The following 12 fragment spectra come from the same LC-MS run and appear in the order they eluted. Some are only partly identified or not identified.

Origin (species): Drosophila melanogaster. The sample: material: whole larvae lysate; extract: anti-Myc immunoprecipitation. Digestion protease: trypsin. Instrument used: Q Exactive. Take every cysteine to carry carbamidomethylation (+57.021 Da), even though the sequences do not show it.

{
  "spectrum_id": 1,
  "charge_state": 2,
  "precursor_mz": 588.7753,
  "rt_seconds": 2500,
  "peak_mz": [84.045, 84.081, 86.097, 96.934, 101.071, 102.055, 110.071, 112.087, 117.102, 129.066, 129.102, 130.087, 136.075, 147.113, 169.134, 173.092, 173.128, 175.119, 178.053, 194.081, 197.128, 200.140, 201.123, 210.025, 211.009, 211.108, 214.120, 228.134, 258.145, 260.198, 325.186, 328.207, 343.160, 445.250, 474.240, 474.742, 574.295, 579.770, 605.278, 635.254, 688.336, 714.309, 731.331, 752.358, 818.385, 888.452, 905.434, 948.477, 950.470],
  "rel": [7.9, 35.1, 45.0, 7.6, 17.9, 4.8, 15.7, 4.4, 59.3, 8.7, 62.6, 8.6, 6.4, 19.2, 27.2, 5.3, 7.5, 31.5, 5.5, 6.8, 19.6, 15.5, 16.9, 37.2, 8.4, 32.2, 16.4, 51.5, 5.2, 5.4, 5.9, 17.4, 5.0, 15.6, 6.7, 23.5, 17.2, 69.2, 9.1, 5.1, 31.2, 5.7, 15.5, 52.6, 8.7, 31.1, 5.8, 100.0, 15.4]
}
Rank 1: QCSLNEGNVR 90%
Molecular formula: C45H77N17O18S; Precursor mass error: +0.6 ppm; Explained intensity: 27%; Observed mass: 1175.536 Da
Annotated peaks: 84.045 = immonium E-H2O, 86.097 = immonium L/I, 101.071 = a1, 102.055 = immonium E, 112.087 = immonium R-NH3, 175.119 = y1, 445.250 = y4, 574.295 = y5, 579.770 = precursor-H2O++, 688.336 = y6, 888.452 = y8

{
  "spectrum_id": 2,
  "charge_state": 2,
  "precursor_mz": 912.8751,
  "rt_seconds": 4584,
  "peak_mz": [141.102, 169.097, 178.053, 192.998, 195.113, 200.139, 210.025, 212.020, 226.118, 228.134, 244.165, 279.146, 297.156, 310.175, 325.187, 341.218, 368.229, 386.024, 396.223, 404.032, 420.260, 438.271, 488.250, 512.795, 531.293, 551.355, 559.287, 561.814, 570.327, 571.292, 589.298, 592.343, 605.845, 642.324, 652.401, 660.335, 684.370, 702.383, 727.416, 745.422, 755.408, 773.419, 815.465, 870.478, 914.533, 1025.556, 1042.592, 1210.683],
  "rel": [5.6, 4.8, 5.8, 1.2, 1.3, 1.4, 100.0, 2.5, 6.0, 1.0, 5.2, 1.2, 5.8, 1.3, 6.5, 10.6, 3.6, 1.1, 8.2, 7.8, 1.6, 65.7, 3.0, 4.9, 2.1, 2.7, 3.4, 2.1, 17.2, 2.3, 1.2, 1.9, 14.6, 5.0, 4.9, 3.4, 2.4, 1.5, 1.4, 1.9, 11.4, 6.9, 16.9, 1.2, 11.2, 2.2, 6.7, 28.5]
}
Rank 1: not identified
Observed mass: 1823.736 Da

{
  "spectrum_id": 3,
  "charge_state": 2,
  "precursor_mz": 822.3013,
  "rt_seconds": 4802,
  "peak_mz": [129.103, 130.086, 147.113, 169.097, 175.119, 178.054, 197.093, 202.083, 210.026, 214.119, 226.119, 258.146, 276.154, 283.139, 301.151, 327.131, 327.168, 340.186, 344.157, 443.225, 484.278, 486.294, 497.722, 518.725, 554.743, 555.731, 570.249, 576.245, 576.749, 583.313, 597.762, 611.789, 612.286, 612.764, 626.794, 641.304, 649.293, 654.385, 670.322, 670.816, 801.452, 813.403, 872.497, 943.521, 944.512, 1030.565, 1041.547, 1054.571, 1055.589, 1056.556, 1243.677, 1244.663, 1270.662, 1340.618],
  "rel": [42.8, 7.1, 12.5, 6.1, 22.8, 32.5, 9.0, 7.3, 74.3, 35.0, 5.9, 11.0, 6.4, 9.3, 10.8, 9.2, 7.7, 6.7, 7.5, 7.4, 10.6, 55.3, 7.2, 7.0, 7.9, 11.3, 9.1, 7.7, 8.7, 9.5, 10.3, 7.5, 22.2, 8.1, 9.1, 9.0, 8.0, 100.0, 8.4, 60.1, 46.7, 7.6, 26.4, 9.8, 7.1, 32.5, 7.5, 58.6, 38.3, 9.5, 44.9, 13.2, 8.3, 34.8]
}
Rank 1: not identified
Observed mass: 1642.588 Da

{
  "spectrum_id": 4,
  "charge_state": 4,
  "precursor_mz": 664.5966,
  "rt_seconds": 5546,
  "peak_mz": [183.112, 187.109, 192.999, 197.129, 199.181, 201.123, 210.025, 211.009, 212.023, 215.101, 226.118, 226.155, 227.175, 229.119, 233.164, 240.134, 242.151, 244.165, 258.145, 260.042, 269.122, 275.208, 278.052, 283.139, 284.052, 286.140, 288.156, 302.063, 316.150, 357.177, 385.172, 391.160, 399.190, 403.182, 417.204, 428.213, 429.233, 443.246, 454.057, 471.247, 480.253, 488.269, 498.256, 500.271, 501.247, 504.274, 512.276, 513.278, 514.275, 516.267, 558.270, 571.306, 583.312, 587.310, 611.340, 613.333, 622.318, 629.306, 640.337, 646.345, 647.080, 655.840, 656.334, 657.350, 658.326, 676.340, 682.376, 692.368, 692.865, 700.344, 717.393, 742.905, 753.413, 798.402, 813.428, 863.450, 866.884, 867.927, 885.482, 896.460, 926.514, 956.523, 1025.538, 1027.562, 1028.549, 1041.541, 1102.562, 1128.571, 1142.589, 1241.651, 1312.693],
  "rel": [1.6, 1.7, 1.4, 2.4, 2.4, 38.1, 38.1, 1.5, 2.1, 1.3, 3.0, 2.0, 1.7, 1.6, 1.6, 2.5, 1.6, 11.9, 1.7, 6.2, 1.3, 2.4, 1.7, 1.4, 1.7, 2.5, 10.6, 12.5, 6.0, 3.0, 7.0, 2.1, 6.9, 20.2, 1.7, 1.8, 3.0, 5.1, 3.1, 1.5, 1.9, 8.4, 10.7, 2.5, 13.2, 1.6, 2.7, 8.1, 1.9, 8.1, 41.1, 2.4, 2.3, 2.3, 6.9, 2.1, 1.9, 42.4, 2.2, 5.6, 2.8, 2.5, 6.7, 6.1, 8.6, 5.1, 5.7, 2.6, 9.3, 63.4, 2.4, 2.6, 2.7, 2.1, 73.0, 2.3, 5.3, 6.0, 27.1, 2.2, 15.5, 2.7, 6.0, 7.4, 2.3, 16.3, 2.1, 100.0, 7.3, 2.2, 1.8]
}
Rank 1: none found
Observed mass: 2654.357 Da
Several fragments fit a peptide of similar m/z: TVSDILAAGPCPK [z=2] - 201.123 = b2, 244.165 = y2, 288.156 = b3, 403.182 = b4, 501.247 = y4, 516.267 = b5, 558.270 = y5, 629.306 = y6, 700.344 = y7, 813.428 = y8, 926.514 = y9, 1041.541 = y10, 1128.571 = y11

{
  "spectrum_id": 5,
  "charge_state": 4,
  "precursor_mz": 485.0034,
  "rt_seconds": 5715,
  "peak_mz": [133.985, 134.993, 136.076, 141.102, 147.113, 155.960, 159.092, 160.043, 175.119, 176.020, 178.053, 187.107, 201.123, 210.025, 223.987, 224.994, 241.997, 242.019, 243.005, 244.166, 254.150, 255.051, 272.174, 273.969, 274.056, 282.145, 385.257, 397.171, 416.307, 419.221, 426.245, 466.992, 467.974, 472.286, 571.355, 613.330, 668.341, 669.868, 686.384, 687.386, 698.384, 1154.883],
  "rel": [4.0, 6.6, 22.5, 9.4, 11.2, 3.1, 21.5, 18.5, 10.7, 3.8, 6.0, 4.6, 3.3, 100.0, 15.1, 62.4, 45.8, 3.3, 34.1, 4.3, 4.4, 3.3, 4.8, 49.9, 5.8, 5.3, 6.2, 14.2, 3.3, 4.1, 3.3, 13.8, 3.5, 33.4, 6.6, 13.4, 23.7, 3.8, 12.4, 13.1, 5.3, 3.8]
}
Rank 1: no reliable match
Observed mass: 1935.984 Da

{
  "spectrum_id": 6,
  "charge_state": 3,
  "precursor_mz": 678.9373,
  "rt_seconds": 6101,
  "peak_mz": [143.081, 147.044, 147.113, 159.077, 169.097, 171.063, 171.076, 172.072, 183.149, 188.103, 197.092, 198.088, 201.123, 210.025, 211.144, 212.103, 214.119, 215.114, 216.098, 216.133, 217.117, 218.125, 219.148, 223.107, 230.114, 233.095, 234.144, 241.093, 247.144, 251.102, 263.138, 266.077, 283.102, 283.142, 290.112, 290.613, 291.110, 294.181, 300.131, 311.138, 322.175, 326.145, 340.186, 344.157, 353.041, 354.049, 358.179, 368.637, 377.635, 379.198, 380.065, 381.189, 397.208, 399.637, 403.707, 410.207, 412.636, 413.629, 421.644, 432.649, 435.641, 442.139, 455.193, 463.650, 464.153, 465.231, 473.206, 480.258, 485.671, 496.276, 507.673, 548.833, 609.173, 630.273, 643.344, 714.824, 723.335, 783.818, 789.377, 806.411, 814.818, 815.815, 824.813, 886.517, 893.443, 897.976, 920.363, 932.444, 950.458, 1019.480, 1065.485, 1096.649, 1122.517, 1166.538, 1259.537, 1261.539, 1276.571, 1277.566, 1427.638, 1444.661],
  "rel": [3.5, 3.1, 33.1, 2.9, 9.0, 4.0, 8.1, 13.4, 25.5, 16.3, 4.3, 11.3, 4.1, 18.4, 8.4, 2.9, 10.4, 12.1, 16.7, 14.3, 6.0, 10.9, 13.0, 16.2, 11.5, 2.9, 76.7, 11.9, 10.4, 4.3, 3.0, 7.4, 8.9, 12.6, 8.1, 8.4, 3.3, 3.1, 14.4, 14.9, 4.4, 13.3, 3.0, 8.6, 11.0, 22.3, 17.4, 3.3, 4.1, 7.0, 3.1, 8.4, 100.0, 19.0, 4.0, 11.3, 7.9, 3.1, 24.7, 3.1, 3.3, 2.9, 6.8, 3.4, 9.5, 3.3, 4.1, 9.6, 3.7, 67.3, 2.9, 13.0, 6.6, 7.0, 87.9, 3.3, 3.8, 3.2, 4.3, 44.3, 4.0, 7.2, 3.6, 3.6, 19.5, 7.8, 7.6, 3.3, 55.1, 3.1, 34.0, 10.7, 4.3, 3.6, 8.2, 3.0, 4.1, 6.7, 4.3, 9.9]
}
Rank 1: unassigned
Observed mass: 2033.790 Da

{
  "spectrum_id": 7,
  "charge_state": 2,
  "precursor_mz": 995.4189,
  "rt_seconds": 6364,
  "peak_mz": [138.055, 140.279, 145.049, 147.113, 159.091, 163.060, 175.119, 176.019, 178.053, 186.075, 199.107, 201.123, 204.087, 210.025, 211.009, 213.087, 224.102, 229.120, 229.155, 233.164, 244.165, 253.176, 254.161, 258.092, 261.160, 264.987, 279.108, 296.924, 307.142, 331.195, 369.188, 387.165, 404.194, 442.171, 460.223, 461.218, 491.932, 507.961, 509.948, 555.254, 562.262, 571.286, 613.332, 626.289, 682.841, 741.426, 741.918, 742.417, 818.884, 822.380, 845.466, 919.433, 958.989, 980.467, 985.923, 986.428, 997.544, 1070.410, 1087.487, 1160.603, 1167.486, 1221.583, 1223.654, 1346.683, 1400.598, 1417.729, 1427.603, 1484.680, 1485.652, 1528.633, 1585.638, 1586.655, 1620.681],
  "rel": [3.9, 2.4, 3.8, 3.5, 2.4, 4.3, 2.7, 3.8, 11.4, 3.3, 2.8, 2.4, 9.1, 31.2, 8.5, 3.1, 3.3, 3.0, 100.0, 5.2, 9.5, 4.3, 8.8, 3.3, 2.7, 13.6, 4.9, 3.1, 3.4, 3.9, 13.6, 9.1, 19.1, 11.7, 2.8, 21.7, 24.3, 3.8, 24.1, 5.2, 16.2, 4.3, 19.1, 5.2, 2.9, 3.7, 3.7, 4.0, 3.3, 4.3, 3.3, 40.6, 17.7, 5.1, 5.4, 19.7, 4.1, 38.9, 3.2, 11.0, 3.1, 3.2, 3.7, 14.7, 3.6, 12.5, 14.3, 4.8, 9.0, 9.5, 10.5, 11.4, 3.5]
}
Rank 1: MRKCCSDYADIGEPCK 35%
Observed mass: 1988.823 Da
Annotated peaks: 147.113 = y1, 307.142 = y2, 387.165 = y3-NH3, 404.194 = y3, 986.428 = precursor-H2O++, 1167.486 = y10, 1400.598 = b11, 1586.655 = b13

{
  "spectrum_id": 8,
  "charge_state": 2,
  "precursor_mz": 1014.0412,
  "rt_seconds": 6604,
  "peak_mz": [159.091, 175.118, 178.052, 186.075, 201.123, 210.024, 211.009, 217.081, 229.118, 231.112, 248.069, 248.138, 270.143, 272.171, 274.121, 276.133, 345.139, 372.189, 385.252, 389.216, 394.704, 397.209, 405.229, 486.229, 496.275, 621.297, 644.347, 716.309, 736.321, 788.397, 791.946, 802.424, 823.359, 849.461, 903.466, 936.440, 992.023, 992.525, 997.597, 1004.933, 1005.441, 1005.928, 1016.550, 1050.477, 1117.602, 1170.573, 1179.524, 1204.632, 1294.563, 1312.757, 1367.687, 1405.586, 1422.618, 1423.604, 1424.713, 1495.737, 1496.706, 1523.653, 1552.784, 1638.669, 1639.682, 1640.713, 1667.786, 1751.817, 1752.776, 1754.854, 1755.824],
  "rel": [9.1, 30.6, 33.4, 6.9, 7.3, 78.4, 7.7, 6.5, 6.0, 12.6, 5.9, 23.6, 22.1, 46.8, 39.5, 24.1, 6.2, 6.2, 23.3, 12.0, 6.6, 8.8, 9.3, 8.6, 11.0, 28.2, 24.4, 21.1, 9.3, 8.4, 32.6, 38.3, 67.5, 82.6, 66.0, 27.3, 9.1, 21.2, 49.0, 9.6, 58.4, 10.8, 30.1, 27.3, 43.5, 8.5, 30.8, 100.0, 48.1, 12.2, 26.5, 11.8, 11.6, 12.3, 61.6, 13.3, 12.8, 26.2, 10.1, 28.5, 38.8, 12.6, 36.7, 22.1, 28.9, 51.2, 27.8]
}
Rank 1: not identified
Observed mass: 2026.068 Da

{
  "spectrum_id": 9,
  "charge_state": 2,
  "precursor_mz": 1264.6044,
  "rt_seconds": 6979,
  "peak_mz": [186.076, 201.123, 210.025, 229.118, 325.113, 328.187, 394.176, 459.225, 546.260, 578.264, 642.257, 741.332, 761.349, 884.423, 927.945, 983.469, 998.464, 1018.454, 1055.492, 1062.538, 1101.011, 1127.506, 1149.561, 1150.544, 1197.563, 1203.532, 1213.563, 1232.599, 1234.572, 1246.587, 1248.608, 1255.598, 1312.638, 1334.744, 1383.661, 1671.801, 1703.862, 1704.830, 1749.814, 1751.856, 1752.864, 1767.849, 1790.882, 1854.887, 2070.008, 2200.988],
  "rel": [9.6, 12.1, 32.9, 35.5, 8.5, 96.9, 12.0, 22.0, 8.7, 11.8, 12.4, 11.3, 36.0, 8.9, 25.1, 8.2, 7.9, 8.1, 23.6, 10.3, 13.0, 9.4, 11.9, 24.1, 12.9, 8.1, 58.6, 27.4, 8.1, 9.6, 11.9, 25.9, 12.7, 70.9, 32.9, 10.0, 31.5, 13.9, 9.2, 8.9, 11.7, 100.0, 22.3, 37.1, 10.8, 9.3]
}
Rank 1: no confident match
Observed mass: 2527.194 Da

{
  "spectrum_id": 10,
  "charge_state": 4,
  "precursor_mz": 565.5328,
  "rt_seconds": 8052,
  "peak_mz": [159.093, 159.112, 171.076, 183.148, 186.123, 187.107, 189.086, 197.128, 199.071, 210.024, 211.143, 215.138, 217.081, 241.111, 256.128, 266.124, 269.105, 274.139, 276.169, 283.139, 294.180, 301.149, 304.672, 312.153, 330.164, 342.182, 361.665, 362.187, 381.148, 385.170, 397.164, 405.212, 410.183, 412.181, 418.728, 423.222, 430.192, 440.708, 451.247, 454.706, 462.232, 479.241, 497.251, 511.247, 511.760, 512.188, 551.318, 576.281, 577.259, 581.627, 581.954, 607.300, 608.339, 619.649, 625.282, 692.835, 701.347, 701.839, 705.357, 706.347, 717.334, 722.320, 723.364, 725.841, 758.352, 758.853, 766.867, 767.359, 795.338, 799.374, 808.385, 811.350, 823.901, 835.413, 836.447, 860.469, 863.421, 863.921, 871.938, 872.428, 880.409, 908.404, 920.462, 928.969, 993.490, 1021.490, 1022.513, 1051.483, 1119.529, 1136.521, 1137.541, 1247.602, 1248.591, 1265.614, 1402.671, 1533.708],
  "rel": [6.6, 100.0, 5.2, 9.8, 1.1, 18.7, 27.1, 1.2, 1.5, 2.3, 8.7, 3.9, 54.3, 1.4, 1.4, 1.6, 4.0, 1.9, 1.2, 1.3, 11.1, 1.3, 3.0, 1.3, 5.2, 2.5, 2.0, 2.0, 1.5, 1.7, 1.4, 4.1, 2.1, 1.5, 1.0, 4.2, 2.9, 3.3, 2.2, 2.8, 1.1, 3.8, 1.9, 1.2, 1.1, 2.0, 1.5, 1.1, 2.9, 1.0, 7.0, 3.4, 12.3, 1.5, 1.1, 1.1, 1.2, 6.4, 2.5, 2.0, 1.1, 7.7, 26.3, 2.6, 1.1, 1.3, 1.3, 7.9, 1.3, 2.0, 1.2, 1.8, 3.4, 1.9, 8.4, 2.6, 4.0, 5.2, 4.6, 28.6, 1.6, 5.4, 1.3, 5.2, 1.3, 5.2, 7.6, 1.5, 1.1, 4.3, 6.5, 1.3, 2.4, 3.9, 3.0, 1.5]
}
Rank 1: none found
Observed mass: 2258.102 Da

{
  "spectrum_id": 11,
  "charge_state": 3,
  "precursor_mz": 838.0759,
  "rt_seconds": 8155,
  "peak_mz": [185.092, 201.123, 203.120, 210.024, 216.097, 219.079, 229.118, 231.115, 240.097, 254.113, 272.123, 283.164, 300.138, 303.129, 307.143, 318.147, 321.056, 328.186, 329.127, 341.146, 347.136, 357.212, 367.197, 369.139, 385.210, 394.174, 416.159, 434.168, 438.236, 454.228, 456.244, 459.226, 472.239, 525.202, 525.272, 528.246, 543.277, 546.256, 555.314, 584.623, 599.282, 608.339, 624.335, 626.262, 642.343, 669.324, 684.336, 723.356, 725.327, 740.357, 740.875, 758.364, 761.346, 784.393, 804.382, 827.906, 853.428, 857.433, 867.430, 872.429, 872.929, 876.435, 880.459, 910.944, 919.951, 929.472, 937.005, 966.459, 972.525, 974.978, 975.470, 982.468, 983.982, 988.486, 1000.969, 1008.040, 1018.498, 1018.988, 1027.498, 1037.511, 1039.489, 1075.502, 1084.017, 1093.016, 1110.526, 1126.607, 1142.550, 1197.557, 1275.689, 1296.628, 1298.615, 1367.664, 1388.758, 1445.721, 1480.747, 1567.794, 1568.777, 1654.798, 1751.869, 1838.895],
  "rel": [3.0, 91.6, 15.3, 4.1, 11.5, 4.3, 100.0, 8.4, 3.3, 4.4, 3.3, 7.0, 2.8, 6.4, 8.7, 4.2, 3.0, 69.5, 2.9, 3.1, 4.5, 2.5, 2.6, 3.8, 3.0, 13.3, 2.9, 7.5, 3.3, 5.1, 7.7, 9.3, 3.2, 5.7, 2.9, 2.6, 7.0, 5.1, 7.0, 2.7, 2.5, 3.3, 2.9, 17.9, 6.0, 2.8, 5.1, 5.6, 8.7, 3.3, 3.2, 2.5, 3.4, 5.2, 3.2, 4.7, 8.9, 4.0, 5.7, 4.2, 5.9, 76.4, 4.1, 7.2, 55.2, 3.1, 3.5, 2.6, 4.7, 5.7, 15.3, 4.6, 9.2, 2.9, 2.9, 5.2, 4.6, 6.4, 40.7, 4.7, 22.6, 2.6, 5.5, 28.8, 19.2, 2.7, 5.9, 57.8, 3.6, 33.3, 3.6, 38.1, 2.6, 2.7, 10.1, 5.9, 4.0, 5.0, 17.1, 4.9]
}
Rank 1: no confident match
Observed mass: 2511.206 Da

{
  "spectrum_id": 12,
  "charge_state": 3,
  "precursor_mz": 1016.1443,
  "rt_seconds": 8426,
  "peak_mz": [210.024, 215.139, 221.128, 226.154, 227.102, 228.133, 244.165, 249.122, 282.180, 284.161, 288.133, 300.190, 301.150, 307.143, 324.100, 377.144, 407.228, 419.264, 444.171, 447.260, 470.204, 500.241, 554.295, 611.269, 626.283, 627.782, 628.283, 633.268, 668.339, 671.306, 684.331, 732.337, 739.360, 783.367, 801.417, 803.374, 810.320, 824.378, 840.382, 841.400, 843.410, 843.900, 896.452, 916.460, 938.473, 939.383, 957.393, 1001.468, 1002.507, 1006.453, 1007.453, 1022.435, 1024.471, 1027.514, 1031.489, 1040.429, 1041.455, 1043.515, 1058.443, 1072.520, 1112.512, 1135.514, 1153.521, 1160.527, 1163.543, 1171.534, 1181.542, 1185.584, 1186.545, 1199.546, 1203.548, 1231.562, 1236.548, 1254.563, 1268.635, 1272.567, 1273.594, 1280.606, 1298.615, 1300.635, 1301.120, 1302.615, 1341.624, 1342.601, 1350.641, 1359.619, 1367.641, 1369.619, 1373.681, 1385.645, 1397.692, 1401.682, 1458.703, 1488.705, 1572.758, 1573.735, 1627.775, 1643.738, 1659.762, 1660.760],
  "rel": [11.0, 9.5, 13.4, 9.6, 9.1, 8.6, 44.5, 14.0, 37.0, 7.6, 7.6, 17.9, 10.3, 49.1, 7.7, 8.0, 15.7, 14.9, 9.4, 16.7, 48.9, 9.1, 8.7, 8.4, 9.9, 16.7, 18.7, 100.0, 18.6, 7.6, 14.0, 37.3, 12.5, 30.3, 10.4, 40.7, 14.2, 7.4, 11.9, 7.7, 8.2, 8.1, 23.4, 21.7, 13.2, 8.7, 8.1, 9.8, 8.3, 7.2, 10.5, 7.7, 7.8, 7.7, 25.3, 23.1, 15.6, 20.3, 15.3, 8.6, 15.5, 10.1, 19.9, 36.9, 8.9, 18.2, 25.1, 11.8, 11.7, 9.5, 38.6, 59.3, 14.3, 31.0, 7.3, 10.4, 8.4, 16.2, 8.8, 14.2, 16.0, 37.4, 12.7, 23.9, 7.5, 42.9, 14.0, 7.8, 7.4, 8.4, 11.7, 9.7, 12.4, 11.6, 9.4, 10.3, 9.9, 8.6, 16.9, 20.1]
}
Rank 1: unidentified
Observed mass: 3045.411 Da